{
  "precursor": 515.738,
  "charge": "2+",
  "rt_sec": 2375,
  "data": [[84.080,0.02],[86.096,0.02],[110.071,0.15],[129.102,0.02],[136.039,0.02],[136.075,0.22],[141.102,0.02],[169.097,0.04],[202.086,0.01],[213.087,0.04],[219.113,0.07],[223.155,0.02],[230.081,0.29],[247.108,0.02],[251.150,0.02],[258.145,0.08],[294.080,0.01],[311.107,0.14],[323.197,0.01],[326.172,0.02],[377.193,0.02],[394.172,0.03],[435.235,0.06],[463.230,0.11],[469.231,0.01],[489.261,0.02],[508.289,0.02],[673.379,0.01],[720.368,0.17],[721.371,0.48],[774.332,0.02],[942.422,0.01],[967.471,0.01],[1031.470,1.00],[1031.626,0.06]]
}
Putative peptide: YM(ox)PDLHPAA
Confidence: 0.90
Modified residues: oxidation on M2; Chemical formula: C46H67N11O14S; From protein: Cbp/p300-interacting transactivator 2 (CITED2, Q99967); Protein positions: 134-142; Protein's organism: Homo sapiens; Observed mass: 1029.461 Da; Order taken from the database: Y1-M2, P3-D4, L5-H6, P7-A9
Ion assignments: 136.075 imm(Y); 720.368 y7; 110.071 imm(H); 311.107 b2; 463.230 int. PDLH; 258.145 y3; 508.289 y5; 86.096 imm(L/I); 326.172 int. PDL; 247.108 b2-CH4SO; 377.193 y4-H2O

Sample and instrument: The sample was taken from Homo sapiens. Sample conditions: run type: fraction series; strain: SK-N-MC expressing HLA-A*02:01; material: cells; health: Ewing sarcoma; treatment: untreated; extract: HLA class I peptides (bb7.2 immunoprecipitation); fraction: 6. No protease step here; the peptides were measured undigested. Instrument: Orbitrap Fusion.